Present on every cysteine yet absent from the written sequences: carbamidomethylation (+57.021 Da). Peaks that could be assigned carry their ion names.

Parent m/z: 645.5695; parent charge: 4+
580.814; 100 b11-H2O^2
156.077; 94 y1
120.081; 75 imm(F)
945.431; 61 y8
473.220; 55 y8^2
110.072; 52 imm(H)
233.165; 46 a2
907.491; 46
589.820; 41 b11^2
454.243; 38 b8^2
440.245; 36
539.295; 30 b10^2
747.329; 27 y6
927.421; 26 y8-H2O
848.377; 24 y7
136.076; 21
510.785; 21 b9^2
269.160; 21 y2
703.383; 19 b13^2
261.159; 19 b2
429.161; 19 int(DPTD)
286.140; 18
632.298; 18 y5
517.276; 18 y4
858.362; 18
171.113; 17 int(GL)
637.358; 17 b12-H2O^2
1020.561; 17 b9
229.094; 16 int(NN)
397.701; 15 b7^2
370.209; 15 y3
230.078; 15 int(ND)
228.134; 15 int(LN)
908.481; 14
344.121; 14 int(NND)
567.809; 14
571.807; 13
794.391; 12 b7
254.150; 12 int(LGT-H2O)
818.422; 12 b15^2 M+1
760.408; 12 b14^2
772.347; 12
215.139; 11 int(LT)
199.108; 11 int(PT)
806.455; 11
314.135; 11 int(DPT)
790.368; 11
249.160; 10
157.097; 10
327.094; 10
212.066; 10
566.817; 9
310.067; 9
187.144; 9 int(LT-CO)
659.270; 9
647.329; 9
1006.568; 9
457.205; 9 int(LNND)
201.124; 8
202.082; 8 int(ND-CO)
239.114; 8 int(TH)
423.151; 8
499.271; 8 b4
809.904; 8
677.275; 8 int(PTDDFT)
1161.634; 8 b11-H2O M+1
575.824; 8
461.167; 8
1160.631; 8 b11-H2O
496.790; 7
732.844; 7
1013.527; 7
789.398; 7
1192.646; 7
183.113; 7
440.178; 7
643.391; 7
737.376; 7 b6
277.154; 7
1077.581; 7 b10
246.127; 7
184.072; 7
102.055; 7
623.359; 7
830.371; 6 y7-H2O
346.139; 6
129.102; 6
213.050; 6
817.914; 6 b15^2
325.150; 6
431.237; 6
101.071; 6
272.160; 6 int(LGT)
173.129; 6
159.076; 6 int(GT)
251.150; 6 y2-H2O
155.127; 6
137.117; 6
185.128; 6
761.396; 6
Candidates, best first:
1. FLTHTHGLLGTLNNDPTDDFTLH, 0.99
Modifications: none | Calculated monoisotopic mass: 2578.2452 Da | Bonds covered: 18 of 22 | Neutral mass: 2578.249 Da | Stretches of unproven order: F1-L2, T3-H4, T5-H6, L12-N13

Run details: The sample derives from Homo sapiens. Precursor fragmentation: HCD.